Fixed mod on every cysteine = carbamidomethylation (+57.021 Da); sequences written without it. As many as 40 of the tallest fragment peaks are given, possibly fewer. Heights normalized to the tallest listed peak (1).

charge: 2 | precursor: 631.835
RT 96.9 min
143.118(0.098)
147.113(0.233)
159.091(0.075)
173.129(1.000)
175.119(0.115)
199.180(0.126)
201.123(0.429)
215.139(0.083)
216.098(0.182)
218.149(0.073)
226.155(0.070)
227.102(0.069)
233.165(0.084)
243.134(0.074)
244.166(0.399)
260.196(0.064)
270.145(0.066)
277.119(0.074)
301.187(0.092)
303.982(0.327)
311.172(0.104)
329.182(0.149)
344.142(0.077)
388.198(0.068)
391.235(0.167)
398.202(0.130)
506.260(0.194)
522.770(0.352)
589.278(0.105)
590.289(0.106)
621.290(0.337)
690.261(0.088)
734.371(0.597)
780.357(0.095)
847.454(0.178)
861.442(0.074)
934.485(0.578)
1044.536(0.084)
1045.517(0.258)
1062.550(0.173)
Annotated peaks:
| m/z | ion |
|---|---|
| 147.113 | y(1) |
| 244.166 | y(2) |
| 391.235 | y(3) |
| 506.260 | y(4) |
| 621.290 | y(5) |
| 734.371 | y(6) |
| 847.454 | y(7) |
| 934.485 | y(8) |
| 1062.550 | y(9) |
| 201.123 | b(2) |
| 329.182 | b(3) |
| 226.155 | y(2)-18 |
| 1044.536 | y(9)-18 |
| 1045.517 | y(9)-17 |
| 522.770 | y(9)-18(2+) |
| 311.172 | b(3)-18 |
| 398.202 | b(4)-18 |
| 173.129 | a(2) |
| 301.187 | a(3) |
| 216.098 | int. QS |
| 344.142 | int. LDD |
Assignment: SLQSILDDFPK, 0.99
PTMs: none
Elemental formula: C57H91N13O19
Monoisotopic mass: 1261.6554 Da
Bond coverage: 9 of 10
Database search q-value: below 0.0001
Protein match: Serine/threonine-protein kinase VRK3 (VRK3, Q2YDN8)
Position in protein: 242-252
Measured neutral mass: 1261.655 Da

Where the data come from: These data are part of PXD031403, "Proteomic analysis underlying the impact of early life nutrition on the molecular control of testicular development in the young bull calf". Sample from Bos taurus. Experimental condition: material: testes parenchyma. The protein sample was treated with trypsin for digestion. MS2 spectra: HCD, acquired on Q Exactive.